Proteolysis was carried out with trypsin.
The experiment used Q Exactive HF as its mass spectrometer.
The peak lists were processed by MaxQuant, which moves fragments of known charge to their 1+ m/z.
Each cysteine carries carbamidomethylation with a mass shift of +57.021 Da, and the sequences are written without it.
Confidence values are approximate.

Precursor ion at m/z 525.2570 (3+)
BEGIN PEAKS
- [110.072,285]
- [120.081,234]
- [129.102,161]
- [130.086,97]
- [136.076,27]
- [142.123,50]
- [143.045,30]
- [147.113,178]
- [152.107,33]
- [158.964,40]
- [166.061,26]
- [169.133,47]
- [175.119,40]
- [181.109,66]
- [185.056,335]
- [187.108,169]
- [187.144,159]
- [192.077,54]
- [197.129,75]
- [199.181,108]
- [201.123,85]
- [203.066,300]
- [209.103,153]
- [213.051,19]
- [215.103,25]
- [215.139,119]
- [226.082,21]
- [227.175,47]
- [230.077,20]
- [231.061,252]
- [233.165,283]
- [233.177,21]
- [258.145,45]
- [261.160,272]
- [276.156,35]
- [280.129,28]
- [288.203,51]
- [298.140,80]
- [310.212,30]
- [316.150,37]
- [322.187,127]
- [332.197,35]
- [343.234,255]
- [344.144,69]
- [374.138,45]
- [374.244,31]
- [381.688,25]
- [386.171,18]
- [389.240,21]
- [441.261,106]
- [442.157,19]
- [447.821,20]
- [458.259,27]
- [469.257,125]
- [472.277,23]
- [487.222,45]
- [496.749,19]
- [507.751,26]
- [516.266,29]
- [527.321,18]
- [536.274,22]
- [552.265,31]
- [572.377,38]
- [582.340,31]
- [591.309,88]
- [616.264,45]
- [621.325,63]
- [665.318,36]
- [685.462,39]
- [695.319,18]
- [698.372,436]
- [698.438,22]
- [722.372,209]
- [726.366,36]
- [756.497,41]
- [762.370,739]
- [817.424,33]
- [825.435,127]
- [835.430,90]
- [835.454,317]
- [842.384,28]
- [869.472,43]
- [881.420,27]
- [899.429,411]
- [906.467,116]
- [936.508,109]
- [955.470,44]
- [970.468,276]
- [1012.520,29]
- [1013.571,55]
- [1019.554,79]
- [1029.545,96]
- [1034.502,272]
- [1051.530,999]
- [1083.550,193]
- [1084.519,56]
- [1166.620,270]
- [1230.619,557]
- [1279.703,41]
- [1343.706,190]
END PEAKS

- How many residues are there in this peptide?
  13 residues long.

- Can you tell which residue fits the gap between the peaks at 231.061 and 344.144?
  Delta = 113.083; match: leucine or isoleucine (L/I) (residue mass 113.084).

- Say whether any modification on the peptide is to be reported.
  Yes, report oxidation on M10.

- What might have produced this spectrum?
  DDIFLAHPEM[Oxidation]LEK - 0.99

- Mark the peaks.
  y1 at 147.113, y2 at 276.156, y3 at 389.240, y4 at 536.274, y5 at 665.318, y6 at 762.370, y6++ at 381.688, y7 at 899.429, y8 at 970.468, y9 at 1083.550, y10 at 1230.619, y11 at 1343.706, b2 at 231.061, b3 at 344.144, y1-H2O at 129.102, y1-NH3 at 130.086, y2-H2O at 258.145, y4-CH4SO at 472.277, y6-CH4SO at 698.372, y7-CH4SO at 835.430, y7-H2O at 881.420, y8-CH4SO at 906.467, y9-CH4SO at 1019.554, y10-CH4SO at 1166.620, y11-CH4SO at 1279.703, b2-H2O at 213.051, a2 at 203.066, a3 at 316.150, internal-LAH at 322.187, internal-FLA at 332.197, internal-PEM[Oxidation] at 374.138, internal-IFL at 374.244, internal-FLAH at 469.257, internal-PEM[Oxidation]L at 487.222, internal-PEM[Oxidation]LE at 616.264, H immonium at 110.072, F immonium at 120.081

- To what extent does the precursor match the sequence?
  That is an error of -0.1 ppm, since the calculated m/z is 525.2571.

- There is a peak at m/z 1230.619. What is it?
  m/z 1230.619 represents y10, namely the last 10 residues (FLAHPEMLEK), charge 1+.